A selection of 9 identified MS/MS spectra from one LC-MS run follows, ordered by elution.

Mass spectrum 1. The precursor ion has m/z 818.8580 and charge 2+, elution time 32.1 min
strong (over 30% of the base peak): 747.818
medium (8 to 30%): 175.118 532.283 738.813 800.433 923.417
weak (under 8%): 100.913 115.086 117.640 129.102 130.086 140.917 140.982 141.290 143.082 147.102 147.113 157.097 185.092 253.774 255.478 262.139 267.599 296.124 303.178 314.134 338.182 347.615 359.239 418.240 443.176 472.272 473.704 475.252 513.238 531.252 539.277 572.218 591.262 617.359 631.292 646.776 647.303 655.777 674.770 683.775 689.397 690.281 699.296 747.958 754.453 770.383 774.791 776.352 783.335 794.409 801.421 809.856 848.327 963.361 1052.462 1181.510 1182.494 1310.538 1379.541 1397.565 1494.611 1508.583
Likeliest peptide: AAPSEEEFEDNRDK
Probability correct: 99%
Chemical formula: C67H101N19O29 | Theoretical neutral mass: 1635.7013 Da | Neutral mass: 1635.701 Da
Assigned peaks:
- a2, 115.086
- y1-18, 129.102
- y1-17, 130.086
- b2, 143.082
- y1, 147.113
- internal PS-28, 157.097
- internal PS, 185.092
- y2, 262.139
- internal PSE-18, 296.124
- internal PSE, 314.134
- y3, 418.240
- internal PSEE, 443.176
- y4, 532.283
- internal PSEEE, 572.218
- y9^2+, 591.262
- y10-18^2+, 646.776
- y5, 647.303
- y10^2+, 655.777
- y11-18^2+, 690.281
- y11^2+, 699.296
- y12-18^2+, 738.813
- y12^2+, 747.818
- y6, 776.352
- y13^2+, 783.335
- p-18^2+, 809.856
- y7, 923.417
- y8, 1052.462
- y9, 1181.510
- y10, 1310.538
- y11, 1397.565
- y12, 1494.611

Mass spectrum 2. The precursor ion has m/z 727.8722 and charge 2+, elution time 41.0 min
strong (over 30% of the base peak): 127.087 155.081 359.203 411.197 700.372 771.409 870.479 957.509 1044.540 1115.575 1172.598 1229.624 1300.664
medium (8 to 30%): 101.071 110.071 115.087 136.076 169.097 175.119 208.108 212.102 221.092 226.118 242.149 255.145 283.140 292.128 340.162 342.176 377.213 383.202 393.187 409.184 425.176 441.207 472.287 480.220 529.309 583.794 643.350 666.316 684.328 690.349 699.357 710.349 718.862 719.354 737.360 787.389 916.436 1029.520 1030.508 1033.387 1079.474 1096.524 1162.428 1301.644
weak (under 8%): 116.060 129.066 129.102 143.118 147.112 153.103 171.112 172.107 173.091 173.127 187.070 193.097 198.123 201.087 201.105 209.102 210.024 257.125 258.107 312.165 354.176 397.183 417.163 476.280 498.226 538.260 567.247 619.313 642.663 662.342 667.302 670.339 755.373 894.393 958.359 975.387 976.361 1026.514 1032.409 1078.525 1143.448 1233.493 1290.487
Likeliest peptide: GPAGGASSVAGNGLPSR
Probability correct: 99%
Chemical formula: C59H99N21O22 | Theoretical neutral mass: 1453.7274 Da | Neutral mass: 1453.730 Da
Assigned peaks:
- internal AG-28, 101.071
- a2, 127.087
- internal AG, 129.066
- internal VA-28, 143.118
- b2, 155.081
- internal PA, 169.097
- internal VA, 171.112
- y1, 175.119
- a3, 198.123
- b3-18, 208.108
- b3, 226.118
- a4, 255.145
- internal AGGA, 257.125
- b4, 283.140
- a5, 312.165
- b5, 340.162
- y3-17, 342.176
- internal PAGGA, 354.176
- y3, 359.203
- a6, 383.202
- b6-18, 393.187
- b6, 411.197
- internal PAGGAS, 441.207
- y4, 472.287
- b7-18, 480.220
- b7, 498.226
- y5, 529.309
- b8-18, 567.247
- y6, 643.350
- b9-18, 666.316
- b9, 684.328
- y16-18^2+, 690.349
- y16^2+, 699.357
- y7, 700.372
- p-18^2+, 718.862
- p-17^2+, 719.354
- b10-18, 737.360
- b10, 755.373
- y8, 771.409
- y9, 870.479
- y10, 957.509
- y11, 1044.540
- b14-18, 1078.525
- b14, 1096.524
- y12, 1115.575
- y13, 1172.598
- y14, 1229.624
- y15, 1300.664

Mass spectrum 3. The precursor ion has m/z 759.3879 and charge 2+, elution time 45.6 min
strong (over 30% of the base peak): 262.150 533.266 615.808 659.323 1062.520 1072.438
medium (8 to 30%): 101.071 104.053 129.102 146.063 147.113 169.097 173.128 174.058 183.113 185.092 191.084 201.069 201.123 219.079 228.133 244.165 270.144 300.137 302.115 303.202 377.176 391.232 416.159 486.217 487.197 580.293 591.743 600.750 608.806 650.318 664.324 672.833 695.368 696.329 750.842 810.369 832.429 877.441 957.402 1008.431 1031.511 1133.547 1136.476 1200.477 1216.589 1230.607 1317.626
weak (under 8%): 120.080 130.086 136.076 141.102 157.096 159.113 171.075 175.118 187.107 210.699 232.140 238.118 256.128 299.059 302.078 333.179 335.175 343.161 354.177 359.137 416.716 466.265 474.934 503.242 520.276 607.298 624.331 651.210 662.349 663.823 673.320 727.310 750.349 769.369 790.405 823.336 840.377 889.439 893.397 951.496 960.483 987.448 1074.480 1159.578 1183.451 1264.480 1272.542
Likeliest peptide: VTSPAGQSQAAEFPK
Probability correct: 90%
Chemical formula: C66H104N18O23 | Theoretical neutral mass: 1516.7522 Da | Neutral mass: 1516.761 Da
Assigned peaks:
- Imm-Q, 101.071
- Imm-F, 120.080
- y1-18, 129.102
- y1-17, 130.086
- y1, 147.113
- a2, 173.128
- b2-18, 183.113
- b2, 201.123
- internal SPA-18, 238.118
- y2, 244.165
- internal SPA, 256.128
- b3-18, 270.144
- internal PAGQ, 354.177
- y3, 391.232
- y4-17, 503.242
- y4, 520.276
- y12-17^2+, 607.298
- y12^2+, 615.808
- y13-18^2+, 650.318
- y13^2+, 659.323
- y6, 662.349
- y7, 790.405
- y8, 877.441
- y10, 1062.520
- y11, 1133.547
- y12, 1230.607
- y13, 1317.626
Likely interfering peptide: MSVQDM(ox)NYGVDSR (2+, m/z 759.32): y1 175.118, b2 219.079, y2 262.150, y3 377.176, y5 533.266, y6 696.329, y7 810.369, y8 957.402, y9 1072.438

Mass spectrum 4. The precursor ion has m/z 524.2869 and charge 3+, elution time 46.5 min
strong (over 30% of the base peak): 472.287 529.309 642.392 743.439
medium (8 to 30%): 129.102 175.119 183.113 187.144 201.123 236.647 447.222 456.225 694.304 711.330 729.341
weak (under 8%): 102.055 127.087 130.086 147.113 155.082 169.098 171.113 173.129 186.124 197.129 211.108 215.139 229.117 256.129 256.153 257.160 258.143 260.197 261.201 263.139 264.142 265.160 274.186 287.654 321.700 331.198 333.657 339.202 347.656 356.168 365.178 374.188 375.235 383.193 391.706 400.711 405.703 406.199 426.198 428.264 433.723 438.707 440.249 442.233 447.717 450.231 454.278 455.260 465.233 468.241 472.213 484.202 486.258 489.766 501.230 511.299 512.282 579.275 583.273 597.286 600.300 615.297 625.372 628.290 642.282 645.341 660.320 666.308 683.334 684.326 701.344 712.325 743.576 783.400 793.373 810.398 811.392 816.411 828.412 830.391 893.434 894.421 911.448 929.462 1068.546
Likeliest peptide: EVKEENVTLGPTVR
Probability correct: 99%
Chemical formula: C67H115N19O24 | Theoretical neutral mass: 1569.8362 Da | Neutral mass: 1569.839 Da
Assigned peaks:
- a1, 102.055
- internal GP-28, 127.087
- internal GP, 155.082
- internal LG, 171.113
- y1, 175.119
- internal TL-28, 187.144
- internal TL-18, 197.129
- a2, 201.123
- b2-18, 211.108
- internal TL, 215.139
- b2, 229.117
- y4^2+, 236.647
- internal GPT, 256.129
- y5-18^2+, 256.153
- y2-17, 257.160
- internal KE, 258.143
- y5^2+, 265.160
- y2, 274.186
- y6^2+, 321.700
- b3-18, 339.202
- b6-18^2+, 356.168
- y3, 375.235
- b7-18^2+, 405.703
- b7-17^2+, 406.199
- y4-18, 454.278
- y4-17, 455.260
- b8-18^2+, 456.225
- b8^2+, 465.233
- b4-18, 468.241
- y4, 472.287
- b4, 486.258
- internal KEEN, 501.230
- y5-18, 511.299
- y5-17, 512.282
- y5, 529.309
- b5-18, 597.286
- b5, 615.297
- y6-17, 625.372
- y6, 642.392
- a6, 701.344
- b6-18, 711.330
- b6, 729.341
- y7, 743.439
- b7-18, 810.398
- b7, 828.412
- b8-18, 911.448
- b8, 929.462

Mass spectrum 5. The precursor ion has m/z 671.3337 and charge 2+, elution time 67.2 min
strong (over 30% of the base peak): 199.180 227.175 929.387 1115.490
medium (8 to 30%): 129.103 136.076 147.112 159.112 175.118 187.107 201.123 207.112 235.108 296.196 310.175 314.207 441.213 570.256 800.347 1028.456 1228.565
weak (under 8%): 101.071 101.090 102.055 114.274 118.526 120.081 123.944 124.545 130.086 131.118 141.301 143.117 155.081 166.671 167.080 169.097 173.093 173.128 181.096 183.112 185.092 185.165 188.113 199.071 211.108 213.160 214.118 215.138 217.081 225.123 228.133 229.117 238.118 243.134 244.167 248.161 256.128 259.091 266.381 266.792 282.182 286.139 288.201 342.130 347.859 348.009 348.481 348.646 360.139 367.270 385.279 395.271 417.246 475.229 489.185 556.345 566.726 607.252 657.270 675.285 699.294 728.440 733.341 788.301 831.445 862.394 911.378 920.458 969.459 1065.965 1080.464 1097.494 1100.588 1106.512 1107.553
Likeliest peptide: LLSVETEEMYK
Probability correct: 99%
Chemical formula: C59H96N12O21S | Theoretical neutral mass: 1340.6534 Da | Neutral mass: 1340.653 Da
Assigned peaks:
- Imm-E, 102.055
- y1-18, 129.103
- y1-17, 130.086
- Imm-Y, 136.076
- y1, 147.112
- internal SV-28, 159.112
- internal SV-18, 169.097
- internal LS-28, 173.128
- internal LS-18, 183.112
- internal SV, 187.107
- internal SV isotope, 188.113
- a2, 199.180
- internal LS, 201.123
- internal VE-18, 211.108
- b2, 227.175
- internal VE, 229.117
- internal EE, 259.091
- b3-18, 296.196
- y2, 310.175
- b3, 314.207
- internal ETE-18, 342.130
- internal ETE, 360.139
- y3, 441.213
- y4, 570.256
- y5, 699.294
- y6, 800.347
- y7-18, 911.378
- y7, 929.387
- y8, 1028.456
- y9, 1115.490
- y10, 1228.565

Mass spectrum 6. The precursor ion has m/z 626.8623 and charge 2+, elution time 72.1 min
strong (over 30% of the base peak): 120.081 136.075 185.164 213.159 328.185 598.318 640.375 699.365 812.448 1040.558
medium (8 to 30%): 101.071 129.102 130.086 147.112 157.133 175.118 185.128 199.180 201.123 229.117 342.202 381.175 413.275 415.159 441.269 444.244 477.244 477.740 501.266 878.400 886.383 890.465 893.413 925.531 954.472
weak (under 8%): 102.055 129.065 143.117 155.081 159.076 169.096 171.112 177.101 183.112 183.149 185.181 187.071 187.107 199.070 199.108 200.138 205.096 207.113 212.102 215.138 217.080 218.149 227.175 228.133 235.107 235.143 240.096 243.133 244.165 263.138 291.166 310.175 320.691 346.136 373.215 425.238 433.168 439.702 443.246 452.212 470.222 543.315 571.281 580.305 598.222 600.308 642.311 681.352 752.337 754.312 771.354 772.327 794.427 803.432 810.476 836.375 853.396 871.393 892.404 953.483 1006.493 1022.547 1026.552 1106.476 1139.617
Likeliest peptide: LVDILTPGPEAK
Probability correct: 99%
Chemical formula: C57H97N13O18 | Theoretical neutral mass: 1251.7075 Da | Neutral mass: 1251.710 Da
Assigned peaks:
- Imm-E, 102.055
- y1-18, 129.102
- y1-17, 130.086
- y1, 147.112
- internal PG, 155.081
- internal TP-28, 171.112
- a2, 185.164
- internal TP, 199.108
- internal IL-28, 199.180
- y2-18, 200.138
- y2-17, 201.123
- b2, 213.159
- internal LT, 215.138
- y2, 218.149
- internal IL, 227.175
- internal DI, 229.117
- b3-18, 310.175
- b3, 328.185
- internal DIL, 342.202
- internal PGPE, 381.175
- a4, 413.275
- b4, 441.269
- internal DILT, 443.246
- y4, 444.244
- internal PGPEA, 452.212
- y5, 501.266
- y6-18, 580.305
- y6, 598.318
- y7-18, 681.352
- y7, 699.365
- y8, 812.448
- y9, 925.531
- y10-18, 1022.547
- y10, 1040.558
- y11, 1139.617

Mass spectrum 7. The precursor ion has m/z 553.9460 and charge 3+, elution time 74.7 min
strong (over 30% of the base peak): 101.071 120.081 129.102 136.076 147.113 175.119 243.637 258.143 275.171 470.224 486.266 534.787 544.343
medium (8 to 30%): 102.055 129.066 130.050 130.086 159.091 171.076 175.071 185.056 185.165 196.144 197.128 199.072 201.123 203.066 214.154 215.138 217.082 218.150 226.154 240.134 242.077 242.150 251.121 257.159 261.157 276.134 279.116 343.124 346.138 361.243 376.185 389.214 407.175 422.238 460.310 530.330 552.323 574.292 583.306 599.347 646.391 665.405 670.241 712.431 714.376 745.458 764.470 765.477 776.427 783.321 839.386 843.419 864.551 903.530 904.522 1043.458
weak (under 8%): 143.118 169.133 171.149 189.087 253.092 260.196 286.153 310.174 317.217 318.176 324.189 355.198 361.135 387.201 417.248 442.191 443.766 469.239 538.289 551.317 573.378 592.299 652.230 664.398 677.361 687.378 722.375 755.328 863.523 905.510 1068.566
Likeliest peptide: ESFLDPKEDIPVDR
Probability correct: 99%
Chemical formula: C73H114N18O26 | Theoretical neutral mass: 1658.8152 Da | Neutral mass: 1658.816 Da
Assigned peaks:
- a1, 102.055
- Imm-F, 120.081
- y1, 175.119
- a2, 189.087
- b2-18, 199.072
- b2, 217.082
- y4^2+, 243.637
- b3-18, 346.138
- internal PKE, 355.198
- internal FLD, 376.185
- y3, 389.214
- y4-17, 469.239
- internal DPKE, 470.224
- y4, 486.266
- y9^2+, 534.787
- internal PKEDI, 583.306
- y10^2+, 592.299
- y5, 599.347
- y6, 714.376
- y12^2+, 722.375
- y7, 843.419
- b9-18, 1043.458
- y9, 1068.566
Likely interfering peptide: DHTDSNIVVM(ox)LVGNK (3+, m/z 553.28): y1 147.113, b2 253.092, y2 261.157, y3 318.176, y4 417.248, y5 530.330, b6 670.241, y6 677.361, y7 776.427, b7 783.321

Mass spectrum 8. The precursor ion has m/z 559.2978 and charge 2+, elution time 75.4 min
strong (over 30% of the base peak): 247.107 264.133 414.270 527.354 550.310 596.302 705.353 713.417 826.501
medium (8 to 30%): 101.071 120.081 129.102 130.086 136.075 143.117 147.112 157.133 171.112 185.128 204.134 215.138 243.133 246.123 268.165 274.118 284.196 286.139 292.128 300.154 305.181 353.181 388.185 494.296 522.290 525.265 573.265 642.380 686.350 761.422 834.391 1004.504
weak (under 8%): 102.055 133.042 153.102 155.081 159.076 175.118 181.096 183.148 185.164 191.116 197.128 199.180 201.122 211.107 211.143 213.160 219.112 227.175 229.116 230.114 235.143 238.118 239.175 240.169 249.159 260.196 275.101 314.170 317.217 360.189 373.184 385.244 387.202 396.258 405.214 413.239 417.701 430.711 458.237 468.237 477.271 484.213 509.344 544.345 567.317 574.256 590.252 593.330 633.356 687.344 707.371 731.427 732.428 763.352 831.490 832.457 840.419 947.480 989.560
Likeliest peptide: IGDAGMAELLK
Probability correct: 90%
Chemical formula: C48H84N12O16S | Theoretical neutral mass: 1116.5849 Da | Neutral mass: 1116.581 Da
Assigned peaks:
- Imm-E, 102.055
- y1-18, 129.102
- y1-17, 130.086
- a2, 143.117
- y1, 147.112
- b2-18, 153.102
- b2, 171.112
- y2, 260.196
- b3, 286.139
- y7, 761.422
- y8, 832.457
- y9, 947.480
- y10, 1004.504
Likely interfering peptide: QYIADIPGLK (2+, m/z 559.32): b2 292.128, y3 317.217, b3 405.214, y4 414.270, y5 527.354, y6 642.380, y7 713.417, y8 826.501, y9 989.560

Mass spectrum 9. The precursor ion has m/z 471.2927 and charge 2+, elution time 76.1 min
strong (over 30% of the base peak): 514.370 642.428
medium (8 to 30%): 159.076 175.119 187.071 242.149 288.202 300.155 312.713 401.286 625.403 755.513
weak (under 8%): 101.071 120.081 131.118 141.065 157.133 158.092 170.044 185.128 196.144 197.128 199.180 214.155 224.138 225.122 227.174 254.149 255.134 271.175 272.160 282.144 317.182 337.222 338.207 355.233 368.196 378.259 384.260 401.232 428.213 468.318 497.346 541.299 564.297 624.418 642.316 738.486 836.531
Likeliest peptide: DAIQIIIR
Probability correct: 99%
Chemical formula: C42H76N12O12 | Theoretical neutral mass: 940.5706 Da | Neutral mass: 940.571 Da
Assigned peaks:
- Imm-Q, 101.071
- internal AI-28, 157.133
- y1-17, 158.092
- a2, 159.076
- y1, 175.119
- internal AI, 185.128
- b2, 187.071
- internal II-28, 199.180
- internal IQ-28, 214.155
- internal II, 227.174
- internal IQ, 242.149
- y2-17, 271.175
- a3, 272.160
- b3-18, 282.144
- y2, 288.202
- b3, 300.155
- internal IQI, 355.233
- y6^2+, 378.259
- y3-17, 384.260
- y3, 401.286
- b4, 428.213
- internal IQII, 468.318
- y4-17, 497.346
- y4, 514.370
- b5, 541.299
- y5-17, 625.403
- y5, 642.428
- y6-17, 738.486
- y6, 755.513

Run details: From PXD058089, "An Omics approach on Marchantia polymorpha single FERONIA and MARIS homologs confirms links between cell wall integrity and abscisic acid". Biological source: Marchantia polymorpha. Digested with trypsin. Fragmentation by HCD; spectra measured on Q Exactive Plus.